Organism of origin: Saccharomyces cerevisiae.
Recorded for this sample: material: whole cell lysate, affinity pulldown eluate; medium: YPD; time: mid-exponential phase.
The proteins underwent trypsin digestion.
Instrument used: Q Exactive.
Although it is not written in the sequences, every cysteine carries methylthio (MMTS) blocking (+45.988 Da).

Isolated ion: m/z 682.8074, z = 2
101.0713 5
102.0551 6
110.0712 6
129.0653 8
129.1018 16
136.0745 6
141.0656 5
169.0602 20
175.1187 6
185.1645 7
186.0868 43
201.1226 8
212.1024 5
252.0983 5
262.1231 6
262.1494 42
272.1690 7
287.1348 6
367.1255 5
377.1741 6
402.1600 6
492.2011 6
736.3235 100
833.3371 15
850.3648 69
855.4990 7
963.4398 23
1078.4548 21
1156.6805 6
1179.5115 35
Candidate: GQTDINPFDDSR
Match confidence: very high, 99%
Modifications: none
Chemical formula: C56H85N17O23
From protein: Protein SLG1 (SLG1, P54867)
Taxon: Saccharomyces cerevisiae
Order not shown by the fragments: G1-Q2, P7-F8
Matched peaks:
- y6+, 736.3235
- y7+, 850.3648
- b2+, 186.0868
- y2+, 262.1494
- y10+, 1179.5115
- y8+, 963.4398
- b2-NH3+, 169.0602
- y7-NH3+, 833.3371
- y4+, 492.2011
- y1+, 175.1187
- b4+, 402.1600
- b3+, 287.1348
- y3+, 377.1741
- int(NP), 212.1024
- immonium Q, 101.0713